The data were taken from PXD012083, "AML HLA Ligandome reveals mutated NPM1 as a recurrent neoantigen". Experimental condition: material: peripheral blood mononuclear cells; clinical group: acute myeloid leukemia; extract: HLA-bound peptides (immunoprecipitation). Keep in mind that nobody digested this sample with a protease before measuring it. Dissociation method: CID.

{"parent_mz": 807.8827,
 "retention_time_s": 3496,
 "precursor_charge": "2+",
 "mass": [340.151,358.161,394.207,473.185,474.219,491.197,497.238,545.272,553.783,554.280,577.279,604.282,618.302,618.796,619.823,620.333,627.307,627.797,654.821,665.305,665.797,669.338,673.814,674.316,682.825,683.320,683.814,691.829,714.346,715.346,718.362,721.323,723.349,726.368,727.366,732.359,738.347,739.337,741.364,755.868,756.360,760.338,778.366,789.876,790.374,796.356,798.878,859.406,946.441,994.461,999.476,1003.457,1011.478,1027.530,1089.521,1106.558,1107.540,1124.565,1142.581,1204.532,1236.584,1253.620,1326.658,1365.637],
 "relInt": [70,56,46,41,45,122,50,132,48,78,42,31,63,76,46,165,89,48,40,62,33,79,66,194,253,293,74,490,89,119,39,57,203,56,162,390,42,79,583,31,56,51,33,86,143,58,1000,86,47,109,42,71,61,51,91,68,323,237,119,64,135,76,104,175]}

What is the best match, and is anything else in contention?
QGPKGGSGSGPTIEEVD
Match confidence: confident, 99%

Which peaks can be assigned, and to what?
int. EEV-H2O at 340.151; int. EEV at 358.161; b4-NH3 at 394.207; y4-H2O at 473.185; y4 at 491.197; b12-H2O^2 at 497.238; b13-H2O^2 at 553.783; b13-NH3^2 at 554.280; y5 at 604.282; b14-H2O^2 at 618.302; b14-NH3^2 at 618.796; b14^2 at 627.307; b8 at 669.338; b15-H2O^2 at 682.825; b15-NH3^2 at 683.320; b15^2 at 691.829; y15^2 at 715.346; b16-H2O^2 at 732.359; b9-H2O at 738.347; b9-NH3 at 739.337; b16^2 at 741.364; b9 at 756.360; b10-NH3 at 796.356; prec-H2O^2 at 798.878; y8 at 859.406; y9 at 946.441; b12-NH3 at 994.461; y10 at 1003.457; b12 at 1011.478; b13-H2O at 1106.558; b13-NH3 at 1107.540; b13 at 1124.565; y13 at 1204.532; b14-NH3 at 1236.584; b14 at 1253.620; b15-NH3 at 1365.637

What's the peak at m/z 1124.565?
m/z 1124.565 is b13: the first 13 residues (QGPKGGSGSGPTI), charge 1+.

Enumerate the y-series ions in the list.
y4, y5, y8, y9, y10, y13 and y15.

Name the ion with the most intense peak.
You are looking at prec-H2O^2 at m/z 798.878, which corresponds to the whole peptide after loss of water.

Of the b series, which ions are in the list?
b8, b9, b12, b13, b14, b15 and b16.